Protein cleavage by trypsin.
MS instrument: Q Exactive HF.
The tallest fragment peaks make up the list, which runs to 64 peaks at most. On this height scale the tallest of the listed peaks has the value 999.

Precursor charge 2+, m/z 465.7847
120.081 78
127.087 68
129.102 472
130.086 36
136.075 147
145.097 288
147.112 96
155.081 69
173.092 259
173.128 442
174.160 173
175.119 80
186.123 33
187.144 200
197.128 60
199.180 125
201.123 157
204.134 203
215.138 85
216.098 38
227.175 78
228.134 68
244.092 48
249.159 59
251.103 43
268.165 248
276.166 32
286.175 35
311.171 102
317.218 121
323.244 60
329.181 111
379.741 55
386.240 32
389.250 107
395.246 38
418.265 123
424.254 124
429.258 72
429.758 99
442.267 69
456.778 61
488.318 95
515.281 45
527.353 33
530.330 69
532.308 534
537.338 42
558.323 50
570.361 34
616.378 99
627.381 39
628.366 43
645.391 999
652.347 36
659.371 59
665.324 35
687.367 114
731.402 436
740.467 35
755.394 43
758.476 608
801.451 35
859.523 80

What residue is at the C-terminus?
Lysine (K)

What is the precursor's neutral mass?
929.555 Da, which is the difference m/z − 1.00728 multiplied by 2.

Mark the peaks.
y1-H2O+ 129.102
y1-NH3+ 130.086
a2+ 145.097
y1+ 147.112
b2-H2O+ 155.081
b2+ 173.092
y2-H2O+ 186.123
TI-CO internal 187.144
TI-H2O internal 197.128
IL-CO internal 199.180
y4-NH3++ 201.123
y2+ 204.134
TI internal 215.138
NT internal 216.098
IL internal 227.175
LN internal 228.134
b3-H2O+ 268.165
b3+ 286.175
LNT-H2O internal 311.171
y3+ 317.218
LNT internal 329.181
y7++ 379.741
y4+ 418.265
TILN internal 442.267
parent-H2O++ 456.778
y5-NH3+ 515.281
y5+ 532.308
y6-H2O+ 627.381
y6-NH3+ 628.366
y6+ 645.391
y7-H2O+ 740.467
y7+ 758.476
y8+ 859.523

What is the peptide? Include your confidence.
1. ATILNTIGK | high, 99%

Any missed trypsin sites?
Zero missed sites.

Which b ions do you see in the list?
b2 and b3.

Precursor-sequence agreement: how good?
With a calculated m/z of 465.7846, the error comes to +0.3 ppm.